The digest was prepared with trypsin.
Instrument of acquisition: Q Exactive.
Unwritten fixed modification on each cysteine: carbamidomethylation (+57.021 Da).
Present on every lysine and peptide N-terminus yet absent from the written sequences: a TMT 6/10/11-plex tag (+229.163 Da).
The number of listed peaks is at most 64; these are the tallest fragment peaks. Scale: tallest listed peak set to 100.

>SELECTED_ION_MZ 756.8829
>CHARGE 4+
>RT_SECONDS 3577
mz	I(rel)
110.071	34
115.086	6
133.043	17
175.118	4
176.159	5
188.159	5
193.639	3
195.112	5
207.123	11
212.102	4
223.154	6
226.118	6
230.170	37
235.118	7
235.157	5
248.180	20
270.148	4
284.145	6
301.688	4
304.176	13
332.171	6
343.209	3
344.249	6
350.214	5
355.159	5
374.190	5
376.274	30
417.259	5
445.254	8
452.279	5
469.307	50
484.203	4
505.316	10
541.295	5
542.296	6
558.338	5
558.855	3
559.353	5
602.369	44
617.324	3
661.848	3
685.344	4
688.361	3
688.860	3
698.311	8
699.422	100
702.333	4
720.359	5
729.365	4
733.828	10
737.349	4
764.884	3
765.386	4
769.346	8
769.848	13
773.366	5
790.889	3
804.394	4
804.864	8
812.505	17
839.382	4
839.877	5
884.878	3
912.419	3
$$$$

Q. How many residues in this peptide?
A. Peptide length = 22 residues.

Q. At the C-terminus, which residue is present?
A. Lysine, i.e. K.

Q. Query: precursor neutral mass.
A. 3023.502 Da [(m/z − 1.00728) × 4].

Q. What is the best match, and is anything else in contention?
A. RT(+79.97)PTM(+15.99)PQEEAAACPPHILPPEK [98%]

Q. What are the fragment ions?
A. imm H at 110.071; imm C(cam) at 133.043; b1^2+ at 193.639; int. PP at 195.112; int. PH-CO at 207.123; int. PQ at 226.118; whole tag at 230.170; int. PH at 235.118; b2-H3PO4^2+ at 235.157; b2^2+ at 284.145; y3^2+ at 301.688; int. PPH at 332.171; y4^2+ at 350.214; int. PQE at 355.159; b4-H2O^2+ at 374.190; y1 at 376.274; int. PPHI at 445.254; b2-H3PO4 at 469.307; int. PQEE at 484.203; y2 at 505.316; int. PPHIL at 558.338; y3 at 602.369; b9^2+ at 698.311; y4 at 699.422; b11-H3PO4^2+ at 720.359; b10^2+ at 733.828; b4 at 765.386; b11^2+ at 769.346; b11^2+ iso1 at 769.848; b12^2+ at 804.864; y5 at 812.505; b13^2+ at 884.878; b5 at 912.419

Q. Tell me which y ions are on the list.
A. y1, y2, y3, y4 and y5.

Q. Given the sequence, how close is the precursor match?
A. Since the calculated m/z is 756.8827, the error works out to +0.3 ppm.

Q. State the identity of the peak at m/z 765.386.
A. That's b4 at m/z 765.386, in other words the first 4 residues (RTPT), charge 1+.